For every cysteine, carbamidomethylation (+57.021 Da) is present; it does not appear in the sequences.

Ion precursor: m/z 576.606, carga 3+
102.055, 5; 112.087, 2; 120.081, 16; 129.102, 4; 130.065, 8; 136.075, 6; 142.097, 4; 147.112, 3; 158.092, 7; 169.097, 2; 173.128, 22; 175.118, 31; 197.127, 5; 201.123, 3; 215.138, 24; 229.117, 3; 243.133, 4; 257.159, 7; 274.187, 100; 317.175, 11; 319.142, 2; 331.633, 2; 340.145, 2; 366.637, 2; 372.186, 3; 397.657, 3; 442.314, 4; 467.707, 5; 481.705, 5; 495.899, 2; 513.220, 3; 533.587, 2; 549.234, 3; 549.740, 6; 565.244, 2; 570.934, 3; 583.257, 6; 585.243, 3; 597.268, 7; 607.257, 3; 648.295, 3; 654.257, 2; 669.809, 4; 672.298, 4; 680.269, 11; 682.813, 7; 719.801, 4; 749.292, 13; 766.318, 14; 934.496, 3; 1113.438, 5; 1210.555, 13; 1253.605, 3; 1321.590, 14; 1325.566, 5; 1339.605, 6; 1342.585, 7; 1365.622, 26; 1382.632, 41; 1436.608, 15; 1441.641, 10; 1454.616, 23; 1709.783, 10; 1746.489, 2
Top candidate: ELVWNNPAYLTDVR + a calcium ion in place of two protons (+37.947 Da) (site open), uncertain, 40% / something else, uncertain, 60%
Measured neutral mass: 1726.796 Da
Assignments:
175.118: y1
274.187: y2
934.496: y8
680.269: b5
1339.605: b11
1454.616: b12
158.092: y1-17
257.159: y2-17
372.186: y3-17
1321.590: b11-18
1436.608: b12-18
570.934: precursor-17^3
112.087: immonium R-17
136.075: immonium Y

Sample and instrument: Cleaved with trypsin. The instrument used was Q Exactive.